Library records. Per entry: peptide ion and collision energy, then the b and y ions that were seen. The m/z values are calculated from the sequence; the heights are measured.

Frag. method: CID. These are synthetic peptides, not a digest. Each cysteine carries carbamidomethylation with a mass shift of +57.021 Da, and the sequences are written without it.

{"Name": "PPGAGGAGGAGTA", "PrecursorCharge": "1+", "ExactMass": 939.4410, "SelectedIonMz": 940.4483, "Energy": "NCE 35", "moz": [851.401,843.396,750.353,746.343,693.331,689.321,622.294,618.284,565.273,561.263,508.251,504.241,437.214,433.204,380.193,323.171], "RelativeIntensity": [190,1000,80,300,320,20,70,110,70,10,190,20,40,40,60,30], "ion": ["b12","y12","b11","y11","b10","y10","b9","y9","b8","y8","b7","y7","b6","y6","b5","b4"]}

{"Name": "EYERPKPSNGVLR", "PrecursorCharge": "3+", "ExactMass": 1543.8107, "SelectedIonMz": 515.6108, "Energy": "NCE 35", "moz": [803.405,742.421,708.391,685.857,675.310,645.368,626.860,578.257,562.338,558.336,494.248,484.288,450.732,444.293,387.271,371.714,288.203,175.119], "RelativeIntensity": [267,733,100,67,33,400,300,67,267,400,167,233,67,433,67,1000,67,100], "ion": ["b6","y7","y12++","b12++","b5","y6","y11++","b4","y10++","y5","b8++","y9++","b7++","y4","y3","y7++","y2","y1"]}

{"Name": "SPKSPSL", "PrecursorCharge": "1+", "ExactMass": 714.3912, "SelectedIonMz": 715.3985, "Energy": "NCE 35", "moz": [628.366,584.304,531.314,497.272,403.219,400.219,316.187,313.187,219.134], "RelativeIntensity": [50,100,1000,40,210,910,170,320,20], "ion": ["y6","b6","y5","b5","y4","b4","y3","b3","y2"]}

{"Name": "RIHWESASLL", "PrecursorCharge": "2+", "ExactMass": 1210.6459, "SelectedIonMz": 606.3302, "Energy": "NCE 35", "moz": [1080.558,967.474,880.442,809.405,805.409,722.373,593.331,540.783,528.280,490.287,484.241,440.725,407.251,405.206,361.690,332.218,245.186], "RelativeIntensity": [77,179,167,38,38,167,90,1000,90,77,744,115,115,38,26,26,64], "ion": ["b9","b8","b7","b6","y7","b5","b4","b9++","y9++","y5","b8++","b7++","b3","b6++","b5++","y3","y2"]}

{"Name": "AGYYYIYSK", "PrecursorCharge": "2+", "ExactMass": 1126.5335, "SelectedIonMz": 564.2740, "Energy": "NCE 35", "moz": [1056.504,999.482,981.435,894.403,836.419,731.340,673.356,618.256,528.755,510.292,500.245,455.193,397.208,292.129,234.145], "RelativeIntensity": [90,180,40,140,910,240,1000,160,30,270,890,180,320,230,70], "ion": ["y8","y7","b8","b7","y6","b6","y5","b5","y8++","y4","y7++","b4","y3","b3","y2"]}

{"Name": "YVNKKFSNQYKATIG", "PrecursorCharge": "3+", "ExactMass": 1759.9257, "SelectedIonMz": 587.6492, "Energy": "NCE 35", "moz": [1256.663,1128.568,981.500,894.468,867.472,843.454,799.438,786.912,780.425,749.904,736.388,700.870,692.883,652.366,636.822,633.372,628.835,564.788,555.291,505.277,491.261,489.303,434.240,390.724,377.182,263.139,189.123], "RelativeIntensity": [10,10,30,10,20,100,70,330,70,1000,270,230,120,160,30,40,90,30,60,90,50,70,10,20,30,100,20], "ion": ["y11","y10","y9","y8","b7","b14++","y14++","b13++","y7","y13++","b12++","b11++","y12++","y6","b10++","b5","y11++","y10++","b9++","b4","b8++","y5","b7++","b6++","b3","b2","y2"]}

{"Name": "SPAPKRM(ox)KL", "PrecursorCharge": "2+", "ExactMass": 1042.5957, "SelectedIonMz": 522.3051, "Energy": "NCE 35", "moz": [788.481,563.333,481.277,478.789,456.758,430.263,407.232,394.744,353.182,256.129,185.092], "RelativeIntensity": [440,40,160,200,1000,640,40,320,40,160,120], "ion": ["y6","y4","b5","y8++","b8++","y7++","y3","y6++","b4","b3","b2"]}

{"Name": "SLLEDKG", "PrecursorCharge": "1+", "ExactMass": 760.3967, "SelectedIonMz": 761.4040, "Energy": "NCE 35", "moz": [686.372,674.372,561.288,558.277,448.204,443.250,319.161,314.207], "RelativeIntensity": [310,100,580,1000,310,390,410,390], "ion": ["b6","y6","y5","b5","y4","b4","y3","b3"]}